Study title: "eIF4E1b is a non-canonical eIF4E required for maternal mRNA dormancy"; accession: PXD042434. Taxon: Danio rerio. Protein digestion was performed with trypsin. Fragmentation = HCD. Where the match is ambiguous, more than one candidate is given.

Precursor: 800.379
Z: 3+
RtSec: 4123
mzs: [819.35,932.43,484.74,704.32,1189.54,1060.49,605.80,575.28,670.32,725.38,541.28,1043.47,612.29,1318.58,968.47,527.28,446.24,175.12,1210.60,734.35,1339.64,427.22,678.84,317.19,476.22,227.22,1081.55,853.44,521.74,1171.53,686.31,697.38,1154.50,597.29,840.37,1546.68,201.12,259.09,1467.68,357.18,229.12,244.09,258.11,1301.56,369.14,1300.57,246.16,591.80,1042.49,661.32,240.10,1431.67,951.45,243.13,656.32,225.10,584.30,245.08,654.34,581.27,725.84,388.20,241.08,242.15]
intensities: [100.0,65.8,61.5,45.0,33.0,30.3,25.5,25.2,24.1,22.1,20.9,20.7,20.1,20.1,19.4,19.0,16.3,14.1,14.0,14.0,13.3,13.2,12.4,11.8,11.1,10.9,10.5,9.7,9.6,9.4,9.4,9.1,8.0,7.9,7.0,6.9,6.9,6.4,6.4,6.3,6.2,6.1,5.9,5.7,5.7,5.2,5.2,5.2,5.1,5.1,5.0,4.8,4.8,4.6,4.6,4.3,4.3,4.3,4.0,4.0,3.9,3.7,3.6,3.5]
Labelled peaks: 175.12 y1; 225.10 int(SH); 229.12 b4-H2O++; 240.10 int(EQ-H2O); 241.08 int(EE-H2O); 242.15 int(IQ); 243.13 int(LE); 244.09 int(QD); 245.08 int(DE); 246.16 y2; 258.11 int(EQ); 259.09 int(EE); 317.19 y3; 357.18 int(IQD); 388.20 b3; 427.22 b7++; 446.24 y4; 476.22 b8-NH3++; 484.74 b8++; 521.74 y9-H2O++; 541.28 b9++; 575.28 y5; 584.30 a5; 597.29 b10-NH3++; 605.80 b10++; 612.29 b5; 661.32 b11-H2O++; 670.32 b11++; 686.31 y6-H2O; 697.38 a6; 704.32 y6; 725.38 b6; 725.84 b12-NH3++; 734.35 b12++; 819.35 y7; 853.44 b7; 932.43 y8; 968.47 b8; 1042.49 y9-H2O; 1043.47 y9-NH3; 1060.49 y9; 1081.55 b9; 1171.53 y10-H2O; 1189.54 y10; 1210.60 b10; 1300.57 y11-H2O; 1301.56 y11-NH3; 1318.58 y11; 1339.64 b11; 1431.67 y12; 1467.68 b12; 1546.68 y13
Proposed sequence: KMQSHIQDLEEQLDEEEAAR, probability 99%
PTMs: none
Matched intensity: 90%
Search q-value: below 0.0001
Protein's organism: Danio rerio
Residues whose order the peaks leave open: K1-Q3, S4-H5